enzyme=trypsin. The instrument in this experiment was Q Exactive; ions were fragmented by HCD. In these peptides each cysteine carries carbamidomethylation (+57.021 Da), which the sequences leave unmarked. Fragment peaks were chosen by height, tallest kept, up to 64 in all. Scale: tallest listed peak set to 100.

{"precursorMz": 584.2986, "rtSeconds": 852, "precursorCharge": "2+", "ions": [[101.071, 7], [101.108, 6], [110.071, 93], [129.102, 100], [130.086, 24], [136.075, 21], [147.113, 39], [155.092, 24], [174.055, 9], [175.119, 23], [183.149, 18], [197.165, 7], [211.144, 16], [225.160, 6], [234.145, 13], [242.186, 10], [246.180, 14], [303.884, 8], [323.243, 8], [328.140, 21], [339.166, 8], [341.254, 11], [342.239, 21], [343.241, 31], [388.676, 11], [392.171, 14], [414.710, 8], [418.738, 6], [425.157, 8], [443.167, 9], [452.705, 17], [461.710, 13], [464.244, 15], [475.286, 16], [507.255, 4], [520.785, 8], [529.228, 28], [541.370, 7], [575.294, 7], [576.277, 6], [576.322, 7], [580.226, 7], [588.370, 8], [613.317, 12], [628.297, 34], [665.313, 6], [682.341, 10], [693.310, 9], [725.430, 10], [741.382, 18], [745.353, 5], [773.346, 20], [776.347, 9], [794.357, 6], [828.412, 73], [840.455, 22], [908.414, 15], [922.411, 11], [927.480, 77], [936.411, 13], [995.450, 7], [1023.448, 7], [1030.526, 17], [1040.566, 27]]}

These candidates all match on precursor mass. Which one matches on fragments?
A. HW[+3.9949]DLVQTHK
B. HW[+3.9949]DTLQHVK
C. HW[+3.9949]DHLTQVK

C. A count of matched b and y ions gives 6 for A, 9 for B and 14 for C.

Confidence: probable
Peak labels:
- 129.102: y1-H2O
- 110.071: immonium H
- 147.113: y1
- 130.086: y1-NH3
- 840.455: y7
- 328.140: b2
- 452.705: b7-H2O²⁺
- 1030.526: y8
- 475.286: y4
- 246.180: y2
- 461.710: b7²⁺
- 922.411: b7
- 388.676: b6-H2O²⁺
- 725.430: y6
- 443.167: b3
- 693.310: b5
- 776.347: b6-H2O
- 425.157: b3-H2O
- 588.370: y5
- 101.071: immonium Q
- 580.226: b4
- 575.294: precursor-H2O²⁺
- 101.108: immonium K
- 665.313: a5
- 794.357: b6
- 507.255: y8-NH3²⁺